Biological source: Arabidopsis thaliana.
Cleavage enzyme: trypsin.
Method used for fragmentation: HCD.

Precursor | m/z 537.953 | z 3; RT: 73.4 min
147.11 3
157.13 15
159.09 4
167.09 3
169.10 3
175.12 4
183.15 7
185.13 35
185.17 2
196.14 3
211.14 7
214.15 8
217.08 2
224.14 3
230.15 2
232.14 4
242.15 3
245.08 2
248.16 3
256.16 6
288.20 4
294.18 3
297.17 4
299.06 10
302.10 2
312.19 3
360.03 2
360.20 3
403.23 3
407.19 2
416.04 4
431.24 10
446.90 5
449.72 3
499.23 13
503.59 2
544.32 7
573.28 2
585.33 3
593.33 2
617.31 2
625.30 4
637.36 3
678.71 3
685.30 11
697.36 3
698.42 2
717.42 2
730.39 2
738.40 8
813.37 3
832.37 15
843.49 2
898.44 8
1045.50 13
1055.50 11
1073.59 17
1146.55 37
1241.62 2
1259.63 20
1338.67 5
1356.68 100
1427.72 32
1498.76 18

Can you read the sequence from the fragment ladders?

Converting the precursor at m/z 537.953 (3+) to neutral mass gives 1610.837 Da.

y ions in order from the C-terminus, measured from water plus a proton (19.018):
y1 175.12: +156.10 = R
y2 232.14: +57.02 = G
y3 360.20: +128.06 = Q
y4 431.24: +71.04 = A
y5 544.32: +113.08 = L/I
y6 738.40: +194.08 = H(+57.02)
y7 898.44: +160.04 = C(+57.02)
y8 1045.50: +147.06 = F
y9 1146.55: +101.05 = T
y10 1259.63: +113.08 = L/I
y11 1356.68: +97.05 = P
y12 1427.72: +71.04 = A
y13 1498.76: +71.04 = A
Remaining mass between the last y ion and MH+: 113.08 = L/I

Stepping through the b ions from the N-terminus, beginning from a proton (1.007):
b2 185.13: +184.12 = a gap, perhaps A + L/I
b3 256.16: +71.03 = A

The peptide assignment is IAAPLTFC[Carbamidomethyl]H[Carbamidomethyl]IAQGR, for which the calculated mass is 1610.835 Da. The masses do not tell L from I, so that choice is not read from the ladders.

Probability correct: 90%
Ions assigned: a2 = 157.13 | internal AP = 169.10 | y1 = 175.12 | internal PL-CO = 183.15 | b2 = 185.13 | internal PL = 211.14 | y2 = 232.14 | b3 = 256.16 | internal PLT-H2O = 294.18 | internal PLT = 312.19 | y3 = 360.20 | y4 = 431.24 | y7++ = 449.72 | y5 = 544.32 | y6 = 738.40 | internal PLTFC[Carbamidomethyl]H[Carbamidomethyl] = 813.37 | y7 = 898.44 | y8 = 1045.50 | y9 = 1146.55 | y10-H2O = 1241.62 | y10 = 1259.63 | y11-H2O = 1338.67 | y11 = 1356.68 | y12 = 1427.72 | y13 = 1498.76